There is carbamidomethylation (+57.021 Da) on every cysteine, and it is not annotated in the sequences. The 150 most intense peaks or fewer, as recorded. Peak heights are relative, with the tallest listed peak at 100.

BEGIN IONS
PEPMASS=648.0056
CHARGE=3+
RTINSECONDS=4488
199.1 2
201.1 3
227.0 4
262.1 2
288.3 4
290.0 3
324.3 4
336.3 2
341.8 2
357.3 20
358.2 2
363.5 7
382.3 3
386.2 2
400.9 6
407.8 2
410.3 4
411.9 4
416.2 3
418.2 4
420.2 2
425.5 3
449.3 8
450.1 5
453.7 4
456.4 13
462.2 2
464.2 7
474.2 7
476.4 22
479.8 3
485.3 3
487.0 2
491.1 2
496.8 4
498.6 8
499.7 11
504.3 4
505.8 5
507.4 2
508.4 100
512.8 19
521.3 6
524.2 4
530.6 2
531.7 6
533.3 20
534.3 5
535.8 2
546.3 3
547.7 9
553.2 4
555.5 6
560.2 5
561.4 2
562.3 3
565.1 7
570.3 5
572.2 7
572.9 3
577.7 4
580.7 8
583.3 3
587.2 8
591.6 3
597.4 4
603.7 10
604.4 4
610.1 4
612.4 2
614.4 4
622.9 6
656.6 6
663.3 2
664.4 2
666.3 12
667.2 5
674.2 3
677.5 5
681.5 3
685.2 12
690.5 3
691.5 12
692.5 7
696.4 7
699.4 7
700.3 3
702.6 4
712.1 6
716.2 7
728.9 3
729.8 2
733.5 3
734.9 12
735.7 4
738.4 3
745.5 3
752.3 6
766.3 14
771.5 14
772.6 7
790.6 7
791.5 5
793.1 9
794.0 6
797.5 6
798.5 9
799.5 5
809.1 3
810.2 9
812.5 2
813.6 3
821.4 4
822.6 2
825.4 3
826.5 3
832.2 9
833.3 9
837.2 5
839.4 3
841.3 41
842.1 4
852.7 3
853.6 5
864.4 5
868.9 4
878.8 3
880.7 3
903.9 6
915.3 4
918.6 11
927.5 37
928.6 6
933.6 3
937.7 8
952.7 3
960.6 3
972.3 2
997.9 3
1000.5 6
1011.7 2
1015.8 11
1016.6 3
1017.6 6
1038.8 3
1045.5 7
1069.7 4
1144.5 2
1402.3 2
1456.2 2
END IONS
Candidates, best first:
  TCPKPDDLPFS[Formyl]TVVPLK (70%)
  TCPKPDDLPFST[Formyl]VVPLK (20%)
These differ only in where the modification sits.
Protein: Beta-2-glycoprotein 1 (APOH, P02749)
Ion assignments (first sequence):
m/z 262.1: b2
m/z 357.3: y3
m/z 358.2: y3 iso1
m/z 456.4: y4
m/z 508.4: y9(2+)
m/z 512.8: b9(2+)
m/z 555.5: y5
m/z 699.4: b6
m/z 700.3: b6 iso1
m/z 734.9: b13-H2O(2+)
m/z 771.5: y7
m/z 772.6: y7 iso1
m/z 832.2: y15-H2O(2+)
m/z 841.3: y15(2+)
m/z 918.6: y8
m/z 927.5: b8
m/z 928.6: b8 iso1
m/z 1015.8: y9
m/z 1016.6: y9 iso1

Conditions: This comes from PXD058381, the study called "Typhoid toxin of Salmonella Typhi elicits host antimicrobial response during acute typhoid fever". Derived from Homo sapiens. The sample: material: blood plasma, immunodepleted of 14 abundant proteins. Proteins were subjected to digestion with trypsin. How were the spectra acquired? On LTQ Orbitrap Elite, using CID. Fragment tolerance: 0.5 m/z.